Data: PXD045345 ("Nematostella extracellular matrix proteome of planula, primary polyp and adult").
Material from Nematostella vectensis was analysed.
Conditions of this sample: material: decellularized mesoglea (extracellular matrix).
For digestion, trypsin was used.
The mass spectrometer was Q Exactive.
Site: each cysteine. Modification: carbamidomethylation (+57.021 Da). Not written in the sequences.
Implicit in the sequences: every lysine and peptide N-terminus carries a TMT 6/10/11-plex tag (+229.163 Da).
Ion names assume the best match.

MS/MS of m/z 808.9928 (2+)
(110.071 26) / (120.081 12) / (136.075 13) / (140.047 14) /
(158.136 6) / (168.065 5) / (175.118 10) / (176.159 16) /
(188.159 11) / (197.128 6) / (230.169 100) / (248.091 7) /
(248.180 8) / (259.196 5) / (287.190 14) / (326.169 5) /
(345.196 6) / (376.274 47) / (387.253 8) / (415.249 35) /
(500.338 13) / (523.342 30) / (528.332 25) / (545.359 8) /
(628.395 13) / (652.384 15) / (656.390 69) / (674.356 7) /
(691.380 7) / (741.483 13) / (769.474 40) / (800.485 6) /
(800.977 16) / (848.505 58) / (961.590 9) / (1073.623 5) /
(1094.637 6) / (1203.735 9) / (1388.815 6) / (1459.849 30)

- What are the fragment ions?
  120.081 imm F, 197.128 int(PV), 230.169 intact tag, 259.196 a1, 287.190 b1, 326.169 int(PVE), 376.274 y1, 387.253 a2, 415.249 b2, 500.338 a3, 523.342 y2, 528.332 b3, 628.395 a4, 652.384 y3, 656.390 b4, 741.483 a5, 769.474 b5, 848.505 y5, 961.590 y6, 1094.637 b8

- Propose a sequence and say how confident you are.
  * GQLQLPVEFK, 99%

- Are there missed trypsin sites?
  None were missed.

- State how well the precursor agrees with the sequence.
  The theoretical value, m/z 808.9924, yields a relative error of +0.4 ppm.

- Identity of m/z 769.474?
  That's b5 at m/z 769.474, in other words the first 5 residues (GQLQL), charge 1+.

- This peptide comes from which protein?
  Calponin-homology (CH) domain-containing protein (NEMVEDRAFT_v1g131745, A7STZ6), residues 244 to 253.